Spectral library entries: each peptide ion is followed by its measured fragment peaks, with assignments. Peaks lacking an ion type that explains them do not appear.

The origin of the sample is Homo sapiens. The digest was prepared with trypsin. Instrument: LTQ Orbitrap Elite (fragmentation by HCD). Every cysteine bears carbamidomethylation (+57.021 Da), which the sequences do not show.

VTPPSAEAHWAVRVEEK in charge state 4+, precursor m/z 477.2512
129.101,203 [y1-H2O] 130.086,173 [y1-NH3] 147.112,212 [y1] 159.092,231 [immonium W] 171.113,121 [AV internal] 173.128,936 [a2]
201.123,584 [b2] 258.145,207 [y2-H2O] 276.154,197 [y2] 427.221,404 [y15++++] 427.469,307 [y15++++ isotope] 456.204,146 [PSAEA internal]
508.774,321 [y8++] 536.939,709 [y14+++] 553.259,232 [PPSAEA internal] 569.293,488 [y15+++] 577.299,180 [y9++] 593.268,129 [PSAEAH internal]
612.829,209 [y10++] 712.862,318 [y12++] 756.379,1000 [y13++] 795.910,140 [y14-H2O++] 804.908,632 [y14++] 805.410,715 [y14++ isotope]
830.460,452 [y7] 1016.547,494 [y8] 1153.606,114 [y9]
Posterior probability: 0.99

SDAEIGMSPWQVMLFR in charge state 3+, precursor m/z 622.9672
120.080,1000 [immonium F] 159.091,285 [immonium W] 203.066,229 [b2] 274.106,161 [b3] 403.152,164 [b4] 435.267,180 [y3]
566.309,354 [y4] 665.374,416 [y5] 793.443,489 [y6] 979.517,206 [y7]
Posterior probability: 0.99

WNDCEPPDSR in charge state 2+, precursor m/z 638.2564
133.043,57 [immonium C(cam)] 158.092,24 [y1-NH3] 159.091,567 [immonium W] 175.119,66 [y1] 262.151,454 [y2] 276.066,23 [DC internal]
284.103,190 [b2-NH3] 286.145,78 [y5++] 290.079,27 [CE internal] 301.128,51 [b2] 310.141,23 [PPD internal] 377.178,38 [y3]
390.105,17 [NDC internal] 399.127,112 [b3-NH3] 405.106,16 [DCE internal] 416.152,67 [b3] 474.229,92 [y4] 484.183,22 [CEPP internal]
553.266,29 [y5-H2O] 554.257,70 [y5-NH3] 571.283,1000 [y5] 682.316,52 [y6-H2O] 683.305,17 [y6-NH3] 700.325,111 [y6]
860.356,217 [y7] 975.382,305 [y8] 1072.405,40 [y9-NH3] 1089.428,199 [y9]
Posterior probability: 0.99

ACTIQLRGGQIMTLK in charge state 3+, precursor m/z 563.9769
129.102,314 [y1-H2O] 130.087,159 [y1-NH3] 147.113,376 [y1] 204.080,195 [a2] 232.075,251 [b2] 260.196,253 [y2]
361.244,212 [y3] 558.826,184 [y10++] 622.861,589 [y11++] 679.398,338 [y12++] 679.902,408 [y12++ isotope] 729.926,1000 [y13++]
Posterior probability: 0.99